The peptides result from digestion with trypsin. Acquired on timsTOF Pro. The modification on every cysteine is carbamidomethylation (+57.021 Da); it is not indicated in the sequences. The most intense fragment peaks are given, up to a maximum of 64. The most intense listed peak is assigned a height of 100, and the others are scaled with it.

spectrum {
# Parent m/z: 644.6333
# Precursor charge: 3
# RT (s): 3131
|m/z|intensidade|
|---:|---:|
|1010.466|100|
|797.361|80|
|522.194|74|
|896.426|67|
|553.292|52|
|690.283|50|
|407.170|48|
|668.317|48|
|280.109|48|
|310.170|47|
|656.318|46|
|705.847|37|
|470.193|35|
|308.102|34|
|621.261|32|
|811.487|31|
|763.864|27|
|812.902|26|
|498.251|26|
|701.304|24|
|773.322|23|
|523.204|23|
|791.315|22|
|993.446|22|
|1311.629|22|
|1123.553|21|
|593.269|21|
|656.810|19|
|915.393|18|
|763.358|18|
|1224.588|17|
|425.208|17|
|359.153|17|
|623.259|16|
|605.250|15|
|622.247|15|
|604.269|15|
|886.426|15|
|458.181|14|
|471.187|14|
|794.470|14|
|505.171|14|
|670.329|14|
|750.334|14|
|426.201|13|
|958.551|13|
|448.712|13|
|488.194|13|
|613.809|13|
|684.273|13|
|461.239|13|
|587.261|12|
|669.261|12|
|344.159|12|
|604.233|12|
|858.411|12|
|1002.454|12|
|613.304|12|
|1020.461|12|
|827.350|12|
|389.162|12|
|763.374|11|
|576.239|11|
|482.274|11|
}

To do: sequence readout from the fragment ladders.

The precursor m/z of 644.6333 at charge 3+ translates to a neutral mass of 1930.878 Da.

The y series goes from the C-terminus, and its starting value is water plus a proton (19.018):
y2 310.170: +291.152 = a gap, perhaps K + Y
y4 553.292: +243.122 = a gap, perhaps D + K, or R + S
y5 668.317: +115.025 = D
y6 797.361: +129.044 = E
y7 896.426: +99.065 = V
y8 1010.466: +114.040 = N
y9 1123.553: +113.087 = L/I
y10 1224.588: +101.035 = T
y11 1311.629: +87.041 = S
Remainder from the last y ion to MH+: 620.26 = a stretch that the mass alone does not identify

b series, read from the N-terminus, starting from a proton (1.007):
b2 308.102: +307.095 = a gap, perhaps C(+57.02) + F
b3 407.170: +99.068 = V
b4 522.194: +115.024 = D
b5 621.261: +99.067 = V

Sequence with mass gaps: <gap 307.095>VDVSTLNVED<gap 243.122><gap 291.152>. Each L may be isoleucine.

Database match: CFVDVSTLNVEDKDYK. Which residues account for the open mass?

C(cam)F accounts for the 307.095 gap (calc. 307.099).
KD accounts for the 243.122 gap (calc. 243.122).
YK accounts for the 291.152 gap (calc. 291.158).
Total: 1930.898 Da calculated, 1930.878 Da from the precursor.

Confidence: very high
Ion assignments: 280.11 [a2], 308.10 [b2], 310.17 [y2], 359.15 [internal-DKD], 389.16 [b3-H2O], 407.17 [b3], 448.71 [y7^2+], 458.18 [internal-NVED], 488.19 [internal-EDKD], 522.19 [b4], 553.29 [y4], 593.27 [a5], 621.26 [b5], 656.32 [y11^2+], 668.32 [y5], 690.28 [b6-H2O], 705.85 [y12^2+], 763.37 [y13^2+], 797.36 [y6], 812.90 [y14^2+], 886.43 [y15^2+], 896.43 [y7], 993.45 [y8-NH3], 1010.47 [y8], 1123.55 [y9], 1224.59 [y10], 1311.63 [y11]